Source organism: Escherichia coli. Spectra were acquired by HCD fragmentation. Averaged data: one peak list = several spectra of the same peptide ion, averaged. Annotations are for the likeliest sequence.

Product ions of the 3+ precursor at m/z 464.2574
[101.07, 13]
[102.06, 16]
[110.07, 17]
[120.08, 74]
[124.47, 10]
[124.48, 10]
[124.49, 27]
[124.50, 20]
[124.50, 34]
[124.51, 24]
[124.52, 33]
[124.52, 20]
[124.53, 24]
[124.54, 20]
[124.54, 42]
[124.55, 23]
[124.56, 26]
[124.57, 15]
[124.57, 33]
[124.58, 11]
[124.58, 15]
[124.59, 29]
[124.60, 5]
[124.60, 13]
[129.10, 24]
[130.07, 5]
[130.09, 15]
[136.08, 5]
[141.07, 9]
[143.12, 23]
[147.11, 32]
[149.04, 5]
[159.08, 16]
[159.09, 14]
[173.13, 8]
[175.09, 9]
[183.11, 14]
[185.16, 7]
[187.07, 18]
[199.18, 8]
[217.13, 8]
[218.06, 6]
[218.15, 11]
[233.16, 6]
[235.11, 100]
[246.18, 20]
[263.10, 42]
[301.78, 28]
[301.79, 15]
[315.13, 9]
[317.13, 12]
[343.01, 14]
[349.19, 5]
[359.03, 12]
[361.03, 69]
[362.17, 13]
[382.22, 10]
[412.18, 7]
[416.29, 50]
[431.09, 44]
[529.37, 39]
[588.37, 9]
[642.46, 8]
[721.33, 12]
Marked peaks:
m/z 147.11: y1
m/z 246.18: y2
m/z 416.29: y4
m/z 529.37: y5
m/z 642.46: y6
m/z 263.10: b2
m/z 362.17: b3
m/z 129.10: y1-18
m/z 130.09: y1-17
m/z 235.11: a2
m/z 120.08: F immonium
Candidate: DFVADGGSLIGLVK, probability 99%
Modified residues: none
Matched intensity: 32%
Protein match: Putative glutamate--cysteine ligase 2 (ybdK, P77213)
Location: 350-363
Taxon: Escherichia coli